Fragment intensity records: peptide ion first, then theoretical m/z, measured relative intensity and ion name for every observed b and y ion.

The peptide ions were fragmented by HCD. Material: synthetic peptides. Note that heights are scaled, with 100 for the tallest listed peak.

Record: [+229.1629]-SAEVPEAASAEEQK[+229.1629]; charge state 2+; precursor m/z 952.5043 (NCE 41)
317.202	18	b1
376.276	14	y1
388.239	24	b2
504.334	11	y2
517.282	100	b3
616.350	24	b4
633.377	8	y3
713.403	2	b5
762.419	5	y4
833.457	4	y5
842.446	6	b6
913.483	3	b7
920.489	6	y6
984.520	2	b8
991.526	3	y7
1062.563	4	y8
1071.552	1	b9
1191.605	1	y9
1271.632	1	b11
1288.658	8	y10

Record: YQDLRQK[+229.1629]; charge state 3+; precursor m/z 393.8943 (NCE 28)
292.129	7	b2
330.721	4	y3²⁺
376.276	3	y1
387.263	62	y4²⁺
407.156	2	b3
444.777	100	y5²⁺
504.334	4	y2
508.806	85	y6²⁺

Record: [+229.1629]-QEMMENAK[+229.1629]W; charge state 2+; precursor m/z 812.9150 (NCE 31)
358.229	33	b1
487.271	52	b2
562.355	23	y2
633.392	27	y3
710.870	100	b8²⁺
747.435	34	y4
749.352	27	b4
876.478	29	y5
878.395	34	b5
992.438	36	b6
1007.518	31	y6
1063.475	36	b7
1138.559	28	y7
1267.601	47	y8

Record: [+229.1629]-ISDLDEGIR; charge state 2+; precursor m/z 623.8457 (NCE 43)
175.119	97	y1
288.203	6	y2
343.254	30	b1
345.224	67	y3
430.286	11	b2
474.267	100	y4
545.313	66	b3
589.294	6	y5
658.397	12	b4
702.378	28	y6
773.424	43	b5
817.405	2	y7
902.467	8	b6
904.437	8	y8
959.488	10	b7

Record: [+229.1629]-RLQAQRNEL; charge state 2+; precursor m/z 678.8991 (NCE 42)
132.102	11	y1
386.271	100	b1
413.758	25	b5²⁺
491.809	67	b6²⁺
499.355	17	b2
531.289	14	y4
548.831	29	b7²⁺
613.352	48	b8²⁺
627.414	32	b3
659.347	16	y5
698.451	30	b4
730.384	37	y6
826.510	67	b5
858.443	67	y7
971.527	80	y8

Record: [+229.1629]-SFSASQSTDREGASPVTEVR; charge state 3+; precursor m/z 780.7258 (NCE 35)
175.119	67	y1
274.187	100	y2
317.202	19	b1
464.271	8	b2
504.278	10	y4
551.303	16	b3
600.820	53	y11²⁺
622.340	28	b4
648.823	12	b10²⁺
700.399	48	y6
777.373	13	b13²⁺
787.431	18	y7
820.889	38	b14²⁺
837.430	14	b6
858.468	10	y8
869.416	10	b15²⁺
915.489	35	y9
918.950	17	b16²⁺
924.462	11	b7
938.953	11	y18²⁺
969.474	21	b17²⁺
1012.488	19	y19²⁺
1025.510	12	b8
1033.995	47	b18²⁺
1044.532	23	y10
1083.529	20	b19²⁺
1140.537	26	b9

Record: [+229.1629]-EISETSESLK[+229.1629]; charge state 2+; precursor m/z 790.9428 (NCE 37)
359.213	100	b1
376.276	61	y1
472.297	39	b2
489.360	20	y2
559.329	22	b3
576.392	39	y3
688.371	30	b4
705.434	13	y4
789.419	17	b5
792.466	20	y5
876.451	11	b6
893.514	24	y6
1005.494	22	b7
1022.557	9	y7
1092.526	20	b8
1109.589	28	y8
1205.610	7	b9
1222.673	15	y9

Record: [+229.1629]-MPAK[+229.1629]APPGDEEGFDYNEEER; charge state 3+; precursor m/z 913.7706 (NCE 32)
175.119	21	y1
304.162	28	y2
361.211	73	b1
433.204	12	y3
443.783	30	b4²⁺
458.263	2	b2
479.301	100	b5²⁺
527.828	22	b6²⁺
529.301	4	b3
562.247	3	y4
604.865	7	b8²⁺
662.378	56	b9²⁺
676.290	3	y5
726.900	16	b10²⁺
791.421	19	b11²⁺
819.932	13	b12²⁺
839.353	48	y6
843.332	6	y14²⁺
886.558	14	b4
891.858	57	y15²⁺
893.466	10	b13²⁺
950.979	40	b14²⁺
954.380	7	y7
957.596	26	b5
1032.511	4	b15²⁺
1089.532	4	b16²⁺
1101.448	3	y8
1106.006	3	y17²⁺
1141.524	2	y18²⁺
1154.054	5	b17²⁺
1158.470	13	y9
1190.051	46	y19²⁺
1283.096	5	b19²⁺
1287.512	6	y10
1416.555	10	y11
1588.603	2	y13
1685.656	4	y14
1782.709	6	y15

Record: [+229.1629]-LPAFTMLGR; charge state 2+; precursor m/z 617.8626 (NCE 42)
175.119	37	y1
232.140	9	y2
343.254	75	b1
345.224	5	y3
440.307	2	b2
476.265	7	y4
511.344	17	b3
577.313	7	y5
658.413	22	b4
724.381	10	y6
759.460	23	b5
795.418	11	y7
890.501	10	b6
892.471	100	y8